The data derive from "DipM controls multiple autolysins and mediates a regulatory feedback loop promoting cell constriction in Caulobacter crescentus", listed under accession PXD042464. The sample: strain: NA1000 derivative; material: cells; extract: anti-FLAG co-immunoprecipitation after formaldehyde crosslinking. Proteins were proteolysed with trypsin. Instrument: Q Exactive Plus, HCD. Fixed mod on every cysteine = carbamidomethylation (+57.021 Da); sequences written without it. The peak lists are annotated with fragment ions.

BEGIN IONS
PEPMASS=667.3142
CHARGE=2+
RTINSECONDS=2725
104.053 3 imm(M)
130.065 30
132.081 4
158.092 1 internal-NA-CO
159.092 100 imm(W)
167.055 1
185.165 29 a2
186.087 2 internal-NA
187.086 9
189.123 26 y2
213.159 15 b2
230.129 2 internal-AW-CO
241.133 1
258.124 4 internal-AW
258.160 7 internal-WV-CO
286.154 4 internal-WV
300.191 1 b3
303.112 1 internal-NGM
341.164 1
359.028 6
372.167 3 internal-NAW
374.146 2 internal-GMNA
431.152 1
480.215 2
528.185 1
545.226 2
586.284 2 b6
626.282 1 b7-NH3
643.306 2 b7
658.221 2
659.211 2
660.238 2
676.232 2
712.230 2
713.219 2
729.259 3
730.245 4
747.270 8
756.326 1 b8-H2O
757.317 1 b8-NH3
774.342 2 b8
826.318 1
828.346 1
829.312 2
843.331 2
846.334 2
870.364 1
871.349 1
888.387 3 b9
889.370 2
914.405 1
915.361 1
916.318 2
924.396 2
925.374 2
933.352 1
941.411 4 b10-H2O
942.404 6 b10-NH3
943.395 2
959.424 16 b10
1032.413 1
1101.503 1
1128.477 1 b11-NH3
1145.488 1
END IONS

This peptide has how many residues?
It contains 13 residues.

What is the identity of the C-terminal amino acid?
Residue: alanine (A).

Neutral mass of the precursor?
Take the m/z, subtract 1.00728, multiply what remains by 2, and you get 1332.614 Da.

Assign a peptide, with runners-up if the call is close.
IVSDGNGMNAWVA - 0.99

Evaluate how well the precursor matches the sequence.
The theoretical m/z is 667.3139, which gives an error of +0.5 ppm.

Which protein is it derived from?
Lysozyme C (LYZ, P00698, Gallus gallus), residues 116 to 128.